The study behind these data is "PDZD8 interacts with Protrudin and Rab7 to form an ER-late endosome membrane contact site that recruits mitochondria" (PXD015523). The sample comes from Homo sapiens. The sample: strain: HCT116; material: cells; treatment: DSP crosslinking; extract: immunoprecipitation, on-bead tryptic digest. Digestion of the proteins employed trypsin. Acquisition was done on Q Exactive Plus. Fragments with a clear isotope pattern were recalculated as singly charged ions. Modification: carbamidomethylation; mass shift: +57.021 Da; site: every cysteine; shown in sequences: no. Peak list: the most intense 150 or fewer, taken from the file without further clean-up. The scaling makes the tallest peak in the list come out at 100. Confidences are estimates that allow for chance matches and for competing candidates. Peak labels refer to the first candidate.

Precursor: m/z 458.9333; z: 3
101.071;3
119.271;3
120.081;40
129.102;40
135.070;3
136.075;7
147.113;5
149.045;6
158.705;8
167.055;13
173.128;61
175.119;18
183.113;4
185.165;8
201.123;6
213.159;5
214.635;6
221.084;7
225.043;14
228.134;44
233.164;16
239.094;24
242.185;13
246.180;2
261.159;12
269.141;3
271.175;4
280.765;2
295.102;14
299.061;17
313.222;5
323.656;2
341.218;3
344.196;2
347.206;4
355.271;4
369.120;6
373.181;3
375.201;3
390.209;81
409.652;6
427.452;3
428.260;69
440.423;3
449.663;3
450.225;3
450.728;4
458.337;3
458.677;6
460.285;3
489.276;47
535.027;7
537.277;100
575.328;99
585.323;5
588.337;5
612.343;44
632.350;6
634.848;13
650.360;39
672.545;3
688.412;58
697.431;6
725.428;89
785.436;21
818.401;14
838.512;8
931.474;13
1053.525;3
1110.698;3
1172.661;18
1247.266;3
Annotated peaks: 175.12 (y1 +R) | 390.21 (y3 +TN) | 537.28 (y4 +F) | 269.14 (y4^2) | 650.36 (y5 +L) | 612.34 (b6) | 725.43 (b7 +L) | 838.51 (b8 +L) | 373.18 (y3-17) | 632.35 (y5-18) | 697.43 (a7) | 120.08 (F immonium)
Match: LRGEVGLLFTNR - 90%
Chemical formula: C61H103N19O17; Precursor mass error: +0.1 ppm; Intensity explained: 36%; Backbone bonds with an ion: 5 of 11; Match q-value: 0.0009